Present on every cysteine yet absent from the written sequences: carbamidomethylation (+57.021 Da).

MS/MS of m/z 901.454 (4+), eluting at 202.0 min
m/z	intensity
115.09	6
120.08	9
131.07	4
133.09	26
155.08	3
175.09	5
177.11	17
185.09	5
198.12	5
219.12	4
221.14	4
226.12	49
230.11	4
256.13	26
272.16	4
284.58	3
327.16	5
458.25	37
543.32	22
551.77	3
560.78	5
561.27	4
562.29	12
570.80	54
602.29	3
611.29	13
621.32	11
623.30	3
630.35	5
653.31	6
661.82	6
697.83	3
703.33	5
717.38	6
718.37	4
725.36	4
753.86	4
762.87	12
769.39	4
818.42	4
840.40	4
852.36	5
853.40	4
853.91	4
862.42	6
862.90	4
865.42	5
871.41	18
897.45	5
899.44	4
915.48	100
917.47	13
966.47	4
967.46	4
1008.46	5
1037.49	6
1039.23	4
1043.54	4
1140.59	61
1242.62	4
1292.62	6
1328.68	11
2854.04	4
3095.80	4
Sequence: ATTPPPTTELETATTTTTQALFSTPQPTSSPGLTR (0.60)
Ion assignments:
120.08	immonium F
155.08	b2-H2O
185.09	internal SP
198.12	internal PQ-CO
226.12	internal PQ
230.11	internal TQ
256.13	b3-H2O
272.16	y5++
327.16	internal TPQ
458.25	y9++
543.32	y5
562.29	y11-NH3++
570.80	y11++
621.32	y12++
623.30	internal PPPTTE
630.35	y6
717.38	y7
818.42	y8
915.48	y9
1043.54	y10
1140.59	y11
1292.62	b13-H2O
1328.68	y13

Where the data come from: Sample organism: Homo sapiens. Recorded for this sample: material: colorectal tissue, microdissected cells (FFPE); clinical group: adenoma. Proteins were proteolysed with trypsin. Fragmentation type: HCD.